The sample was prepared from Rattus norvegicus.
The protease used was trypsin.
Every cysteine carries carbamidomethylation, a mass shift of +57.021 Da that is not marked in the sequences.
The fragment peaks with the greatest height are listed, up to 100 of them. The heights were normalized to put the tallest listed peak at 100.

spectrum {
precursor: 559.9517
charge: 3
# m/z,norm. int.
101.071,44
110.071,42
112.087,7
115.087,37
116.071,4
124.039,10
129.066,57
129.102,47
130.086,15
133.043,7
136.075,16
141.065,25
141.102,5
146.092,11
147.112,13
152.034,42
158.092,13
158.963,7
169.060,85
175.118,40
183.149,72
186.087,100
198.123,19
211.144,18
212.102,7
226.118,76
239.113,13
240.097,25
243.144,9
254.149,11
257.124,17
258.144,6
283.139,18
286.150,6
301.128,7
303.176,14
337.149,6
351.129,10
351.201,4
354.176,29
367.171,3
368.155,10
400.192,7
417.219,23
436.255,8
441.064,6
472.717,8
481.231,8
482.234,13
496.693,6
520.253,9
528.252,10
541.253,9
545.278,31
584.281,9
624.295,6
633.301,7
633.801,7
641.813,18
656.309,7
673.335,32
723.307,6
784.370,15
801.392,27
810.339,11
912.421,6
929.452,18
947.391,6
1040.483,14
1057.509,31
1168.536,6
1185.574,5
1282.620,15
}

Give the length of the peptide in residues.
The peptide has 14 residues.

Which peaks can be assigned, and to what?
- 101.071: Q immonium
- 112.087: R-NH3 immonium
- 158.092: a2
- 169.060: b2-NH3
- 175.118: y1
- 186.087: b2
- 283.139: b3
- 286.150: y2-NH3
- 303.176: y2
- 354.176: int(PQQ)
- 400.192: y3-NH3
- 417.219: y3
- 436.255: int(QPLP)
- 482.234: int(PQQQ)
- 528.252: y4-NH3
- 545.278: y4
- 633.301: y10-NH3^2
- 633.801: y10-NH3^2 M+1
- 641.813: y10^2
- 656.309: y5-NH3
- 673.335: y5
- 784.370: y6-NH3
- 801.392: y6
- 912.421: y7-NH3
- 929.452: y7
- 1040.483: y8-NH3
- 1057.509: y8
- 1168.536: y9-NH3
- 1185.574: y9
- 1282.620: y10

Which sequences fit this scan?
GQPLPQQQQQQNQR
ID confidence: 99%

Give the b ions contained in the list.
b2 and b3.

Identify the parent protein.
Gliadoralin-A (D3Z9M3), residues 84 to 97; number of other genes with the same peptide: 1.

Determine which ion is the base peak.
m/z 186.087 is b2: the first 2 residues (GQ), charge 1+.

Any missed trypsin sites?
None.